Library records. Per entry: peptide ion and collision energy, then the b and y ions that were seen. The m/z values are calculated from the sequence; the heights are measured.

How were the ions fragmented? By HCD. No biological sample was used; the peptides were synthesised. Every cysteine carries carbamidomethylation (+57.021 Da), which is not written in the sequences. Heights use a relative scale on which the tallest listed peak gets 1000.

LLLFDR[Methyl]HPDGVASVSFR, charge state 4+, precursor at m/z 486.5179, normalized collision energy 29
(175.119,120) = y1
(205.113,50) = y3^2
(227.175,110) = b2
(254.648,30) = y4^2
(322.187,150) = y2
(340.259,20) = b3
(409.219,1000) = y3
(455.269,10) = b7^2
(508.288,160) = y4
(561.309,80) = b9^2
(572.965,10) = y15^3
(589.819,260) = b10^2
(590.318,160) = b16^3
(595.320,140) = y5
(610.660,10) = y16^3
(639.354,380) = b11^2
(666.357,40) = y6
(674.872,330) = b12^2
(718.388,190) = b13^2
(772.472,20) = b6
(909.531,100) = b7

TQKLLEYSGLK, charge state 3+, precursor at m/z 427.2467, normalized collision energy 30
(147.113,460) = y1
(202.629,20) = y4^2
(230.114,270) = b2
(260.197,150) = y2
(284.160,100) = y5^2
(317.218,390) = y3
(358.208,100) = b3
(404.250,1000) = y4
(471.293,330) = b4
(525.813,240) = y9^2
(567.314,990) = y5
(584.377,100) = b5
(696.356,710) = y6
(713.419,110) = b6
(809.440,480) = y7
(922.524,360) = y8

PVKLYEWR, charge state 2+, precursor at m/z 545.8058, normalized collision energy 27
(175.119,60) = y1
(197.128,440) = b2
(325.223,200) = b3
(361.198,360) = y2
(438.307,250) = b4
(447.745,950) = y6^2
(490.241,110) = y3
(497.279,240) = y7^2
(601.371,40) = b5
(653.304,660) = y4
(730.413,140) = b6
(766.388,810) = y5
(894.483,1000) = y6
(916.493,20) = b7
(993.552,140) = y7

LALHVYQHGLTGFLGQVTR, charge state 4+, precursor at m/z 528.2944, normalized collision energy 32
(175.119,170) = y1
(185.128,50) = b2
(252.150,20) = y4^2
(276.167,240) = y2
(280.661,20) = y5^2
(298.213,10) = b3
(337.203,30) = y6^2
(375.235,480) = y3
(435.271,70) = b4
(481.764,30) = b8^2
(503.294,260) = y4
(510.275,250) = b9^2
(526.279,10) = y14^3
(534.340,70) = b5
(560.315,1000) = y5
(566.817,170) = b10^2
(617.341,120) = b11^2
(645.851,740) = b12^2
(673.399,80) = y6
(719.385,380) = b13^2
(775.928,50) = b14^2
(804.438,40) = b15^2
(825.462,40) = b7
(868.468,20) = b16^2
(962.521,40) = b8
(963.521,10) = y17^2
(1019.542,20) = b9
(1132.626,10) = b10
(1290.695,20) = b12

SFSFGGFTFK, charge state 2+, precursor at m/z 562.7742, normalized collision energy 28
(147.113,30) = y1
(235.108,340) = b2
(294.181,40) = y2
(322.140,90) = b3
(395.229,50) = y3
(402.208,20) = y7^2
(519.258,10) = y9^2
(542.297,20) = y4
(599.319,60) = y5
(656.340,410) = y6
(803.409,280) = y7
(890.441,1000) = y8

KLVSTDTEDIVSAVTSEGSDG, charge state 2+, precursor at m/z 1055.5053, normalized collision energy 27
(191.066,130) = y2
(242.186,40) = b2
(278.098,90) = y3
(335.120,300) = y4
(341.255,180) = b3
(428.287,40) = b4
(464.162,390) = y5
(529.334,40) = b5
(551.194,610) = y6
(551.785,90) = b10^2
(601.319,180) = b11^2
(644.361,120) = b6
(644.835,110) = b12^2
(652.242,930) = y7
(680.354,160) = b13^2
(729.888,260) = b14^2
(745.409,50) = b7
(751.310,340) = y8
(780.412,370) = b15^2
(822.348,130) = y9
(874.452,160) = b8
(888.449,40) = b17^2
(909.380,320) = y10
(916.960,70) = b18^2
(960.476,80) = b19^2
(989.479,260) = b9
(1008.448,150) = y11
(1017.989,60) = b20^2
(1102.563,570) = b10
(1201.631,1000) = b11
(1288.663,190) = b12
(1359.700,350) = b13
(1458.769,450) = b14
(1559.816,40) = b15

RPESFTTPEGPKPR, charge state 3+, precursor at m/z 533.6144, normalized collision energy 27
(249.163,85) = y4^2
(272.172,43) = y2
(277.674,404) = y5^2
(359.680,43) = b6^2
(390.722,1000) = y7^2
(410.203,21) = b7^2
(441.246,106) = y8^2
(470.236,21) = b4
(497.319,128) = y4
(523.251,43) = b9^2
(554.341,277) = y5
(617.304,106) = b5
(683.383,106) = y6
(718.352,192) = b6
(721.867,64) = y13^2
(780.436,532) = y7
(819.400,468) = b7
(881.484,43) = y8
(1045.495,128) = b9
(1102.516,21) = b10